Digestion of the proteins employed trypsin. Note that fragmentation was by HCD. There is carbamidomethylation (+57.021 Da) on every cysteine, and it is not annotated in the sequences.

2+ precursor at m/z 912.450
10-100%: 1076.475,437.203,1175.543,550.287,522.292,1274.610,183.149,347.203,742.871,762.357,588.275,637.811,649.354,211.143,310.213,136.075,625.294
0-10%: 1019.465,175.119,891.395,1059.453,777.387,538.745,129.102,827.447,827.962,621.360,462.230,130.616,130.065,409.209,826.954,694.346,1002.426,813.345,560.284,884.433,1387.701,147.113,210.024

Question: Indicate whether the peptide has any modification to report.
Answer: Yes. Modification entry: cyclisation to pyroglutamate on the N-terminus.

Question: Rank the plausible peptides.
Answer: [-17.0265]-QLDPLVVGQEHYDTAR
Match probability: 99%

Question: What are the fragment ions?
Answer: 175.12 y1+ | 347.20 y3+ | 462.23 y4+ | 625.29 y5+ | 762.36 y6+ | 891.40 y7+ | 1076.48 y9+ | 538.75 y9++ | 1175.54 y10+ | 588.28 y10++ | 1274.61 y11+ | 637.81 y11++ | 1387.70 y12+ | 694.35 y12++ | 742.87 y13++ | 437.20 b4+ | 550.29 b5+ | 649.35 b6+ | 1002.43 y8-NH3+ | 1059.45 y9-NH3+ | 409.21 a4+ | 522.29 a5+ | 621.36 a6+ | 183.15 int(PL-CO) | 211.14 int(PL) | 310.21 int(PLV) | 136.08 Y immonium

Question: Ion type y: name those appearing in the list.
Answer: y1, y3, y4, y5, y6, y7, y9, y10, y11, y12 and y13.

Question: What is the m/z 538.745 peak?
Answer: That's y9++ at m/z 538.745, in other words the last 9 residues (GQEHYDTAR), charge 2+.